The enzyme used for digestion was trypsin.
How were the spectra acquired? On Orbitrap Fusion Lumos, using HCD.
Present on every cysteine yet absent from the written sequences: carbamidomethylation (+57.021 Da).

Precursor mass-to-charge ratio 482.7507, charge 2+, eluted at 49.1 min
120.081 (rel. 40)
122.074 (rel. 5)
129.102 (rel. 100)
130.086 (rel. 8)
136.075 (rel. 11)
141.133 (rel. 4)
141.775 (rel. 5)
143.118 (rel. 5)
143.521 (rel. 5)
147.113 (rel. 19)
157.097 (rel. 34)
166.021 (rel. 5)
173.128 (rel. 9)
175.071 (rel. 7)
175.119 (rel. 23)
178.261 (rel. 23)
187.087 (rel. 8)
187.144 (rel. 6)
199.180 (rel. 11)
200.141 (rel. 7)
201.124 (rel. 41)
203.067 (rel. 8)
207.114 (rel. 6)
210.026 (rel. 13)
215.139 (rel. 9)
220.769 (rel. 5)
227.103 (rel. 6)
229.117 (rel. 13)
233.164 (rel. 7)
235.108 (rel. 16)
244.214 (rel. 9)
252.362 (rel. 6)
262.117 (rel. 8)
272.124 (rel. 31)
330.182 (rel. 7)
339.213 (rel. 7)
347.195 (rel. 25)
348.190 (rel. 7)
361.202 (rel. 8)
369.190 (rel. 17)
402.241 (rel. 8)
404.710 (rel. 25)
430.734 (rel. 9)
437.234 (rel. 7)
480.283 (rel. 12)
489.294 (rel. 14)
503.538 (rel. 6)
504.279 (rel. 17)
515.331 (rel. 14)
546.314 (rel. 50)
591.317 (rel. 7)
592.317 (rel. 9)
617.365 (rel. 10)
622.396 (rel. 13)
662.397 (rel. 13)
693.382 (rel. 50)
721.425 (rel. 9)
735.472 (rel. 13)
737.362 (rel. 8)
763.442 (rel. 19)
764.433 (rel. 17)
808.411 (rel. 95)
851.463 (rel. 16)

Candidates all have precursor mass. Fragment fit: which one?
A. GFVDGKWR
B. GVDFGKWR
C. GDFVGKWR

Final answer: B, GVDFGKWR. Matches among the b and y ions: 4 for A, 10 for B and 4 for C.

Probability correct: 0.99
Peak labels: 129.102 (a2) | 808.411 (y6) | 693.382 (y5) | 546.314 (y4) | 120.081 (F immonium) | 157.097 (b2) | 272.124 (b3) | 404.710 (y6^2+) | 347.195 (y5^2+) | 175.119 (y1) | 489.294 (y3) | 361.202 (y2)